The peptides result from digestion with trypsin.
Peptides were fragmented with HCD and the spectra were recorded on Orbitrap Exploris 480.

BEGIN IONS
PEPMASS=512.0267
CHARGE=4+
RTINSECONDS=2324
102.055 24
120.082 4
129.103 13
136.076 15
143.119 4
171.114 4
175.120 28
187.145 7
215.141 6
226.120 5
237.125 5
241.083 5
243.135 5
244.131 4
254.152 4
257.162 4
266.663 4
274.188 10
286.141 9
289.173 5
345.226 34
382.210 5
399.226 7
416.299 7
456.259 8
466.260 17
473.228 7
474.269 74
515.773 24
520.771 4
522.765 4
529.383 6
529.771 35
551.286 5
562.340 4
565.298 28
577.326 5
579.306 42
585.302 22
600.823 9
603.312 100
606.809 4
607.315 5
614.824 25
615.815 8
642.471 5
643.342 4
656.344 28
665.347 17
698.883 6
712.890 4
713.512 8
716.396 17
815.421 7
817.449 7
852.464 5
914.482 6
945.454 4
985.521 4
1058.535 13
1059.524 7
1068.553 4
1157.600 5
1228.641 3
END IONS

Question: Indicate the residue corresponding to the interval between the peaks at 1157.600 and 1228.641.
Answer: Spacing 71.041 -> alanine (A), residue mass 71.037.

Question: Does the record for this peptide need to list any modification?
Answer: The answer is no.

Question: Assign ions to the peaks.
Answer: imm. E (102.06), GL-CO internal (143.12), GL internal (171.11), y1 (175.12), TL-CO internal (187.15), TL internal (215.14), b2-H2O (226.12), LE internal (243.14), b2 (244.13), y2-NH3 (257.16), y2 (274.19), y3 (345.23), y4-H2O (456.26), b8^2 (473.23), y4 (474.27), b9-H2O^2 (520.77), b9^2 (529.77), b10^2 (579.31), y5-H2O (585.30), y5 (603.31), b11^2 (614.82), b12-H2O^2 (656.34), b12^2 (665.35), b13-H2O^2 (712.89), y6 (716.40), y7 (817.45), b8 (945.45), b9 (1058.54), b10 (1157.60), b11 (1228.64)

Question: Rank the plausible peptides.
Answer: {"DKGLERDMLVATLEEAVR": 0.98}

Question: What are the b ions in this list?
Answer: b2, b8, b9, b10, b11 and b12.

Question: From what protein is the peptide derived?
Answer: Transcription termination/antitermination protein NusA (nusA, Q72EQ9, Nitratidesulfovibrio vulgaris), residues 15 to 32.

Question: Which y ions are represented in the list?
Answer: y1, y2, y3, y4, y5, y6 and y7.